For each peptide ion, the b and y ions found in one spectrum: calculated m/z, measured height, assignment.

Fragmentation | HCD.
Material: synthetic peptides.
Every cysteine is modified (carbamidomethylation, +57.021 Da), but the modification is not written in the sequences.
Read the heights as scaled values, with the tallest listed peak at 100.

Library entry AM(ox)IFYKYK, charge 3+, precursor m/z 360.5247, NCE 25
147.113 21 y1
155.592 1 y2 2+
219.080 37 b2
219.639 3 y3 2+
301.171 10 y4 2+
310.176 64 y2
332.164 18 b3
374.705 37 y5 2+
431.247 56 y6 2+
438.271 31 y3
479.232 5 b4
504.765 64 y7 2+
601.334 83 y4
642.296 1 b5
748.403 100 y5
770.391 1 b6
861.487 6 y6

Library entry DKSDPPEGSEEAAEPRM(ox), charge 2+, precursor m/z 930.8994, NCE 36
166.053 1 y1
244.129 10 b2
331.161 8 b3
419.207 26 y3
446.188 32 b4
543.241 5 b5
548.250 3 y4
619.287 3 y5
640.294 1 b6
659.783 8 y12 2+
690.324 4 y6
708.309 100 y13 2+
765.822 1 y14 2+
769.336 3 b7
819.367 3 y7
826.358 1 b8
848.376 1 b16 2+
873.386 2 y16 2+
913.390 1 b9
948.409 2 y8
1035.441 2 y9
1042.432 1 b10
1092.463 5 y10
1171.475 1 b11
1221.505 2 y11
1242.512 1 b12
1313.549 1 b13
1318.558 5 y12
1415.611 8 y13
1442.592 1 b14

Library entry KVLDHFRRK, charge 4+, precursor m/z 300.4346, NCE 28
248.486 15 y5 3+
286.828 6 y6 3+
303.695 25 y4 2+
372.225 85 y5 2+
429.738 55 y6 2+
486.280 100 y7 2+

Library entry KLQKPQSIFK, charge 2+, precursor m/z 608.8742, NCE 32
147.113 54 y1
242.186 15 b2
294.181 56 y2
370.245 23 b3
405.745 3 b7 2+
407.265 5 y3
424.255 2 y7 2+
462.287 4 b8 2+
488.285 7 y8 2+
494.297 11 y4
498.340 24 b4
535.821 5 b9 2+
544.827 21 y9 2+
622.356 4 y5
719.409 100 y6
723.451 4 b6
810.483 5 b7
847.504 38 y7
923.567 24 b8
975.562 29 y8
1070.636 15 b9
1088.646 26 y9

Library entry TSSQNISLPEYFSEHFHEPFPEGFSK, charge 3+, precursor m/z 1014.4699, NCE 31
147.113 4 y1
189.087 9 b2
234.145 5 y2
404.178 3 b4
438.235 22 y4
518.221 10 b5
567.277 3 y5
631.305 14 b6
664.330 42 y6
718.337 3 b7
811.398 5 y7
908.451 43 y8
911.415 5 y15 2+
992.947 15 y16 2+
1057.468 4 y17 2+
1105.995 100 y18 2+
1162.537 20 y19 2+
1174.553 22 y10
1206.053 52 y20 2+
1262.595 13 y21 2+
1319.616 9 y22 2+
1321.621 9 y11
1458.680 10 y12
1674.755 5 y14

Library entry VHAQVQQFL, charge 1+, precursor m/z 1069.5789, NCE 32
237.135 59 b2
279.170 5 y2
308.172 52 b3
436.230 100 b4
535.299 66 b5
663.357 36 b6
791.416 32 b7
938.484 23 b8
970.510 8 y8

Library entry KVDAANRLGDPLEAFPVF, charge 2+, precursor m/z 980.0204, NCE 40
166.086 6 y1
228.171 5 b2
265.155 20 y2
343.198 6 b3
362.207 38 y3
414.235 3 b4
485.272 4 b5
509.276 6 y4
520.778 21 b10 2+
569.304 10 b11 2+
599.315 2 b6
625.846 9 b12 2+
690.367 16 b13 2+
725.886 8 b14 2+
755.416 7 b7
868.500 3 b8
925.521 5 b9
1040.548 100 b10
1137.601 3 b11
1250.685 2 b12
1379.728 6 b13
1450.765 3 b14

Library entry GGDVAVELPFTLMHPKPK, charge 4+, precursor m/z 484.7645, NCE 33
115.050 13 b2
147.113 46 y1
230.077 30 b3
244.166 100 y2
329.146 19 b4
372.261 6 y3
399.227 46 y10 3+
400.183 34 b5
469.313 72 y4
476.276 34 y8 2+
499.251 24 b6
549.810 34 y9 2+
598.336 93 y10 2+
606.372 26 y5
628.294 23 b7
654.878 13 y11 2+
719.400 10 y12 2+
850.497 28 y7
951.544 55 y8
1098.613 12 y9
1195.666 10 y10

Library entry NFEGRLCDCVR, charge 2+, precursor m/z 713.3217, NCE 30
175.119 34 y1
262.119 14 b2
274.187 3 y2
391.161 7 b3
434.218 100 y3
448.183 2 b4
518.245 62 y8 2+
549.245 3 y4
576.732 3 b9 2+
582.766 3 y9 2+
604.284 6 b5
656.300 7 y10 2+
709.276 13 y5
717.368 2 b6
822.360 23 y6
877.398 3 b7
992.425 89 b8
1152.456 9 b9
1251.525 13 b10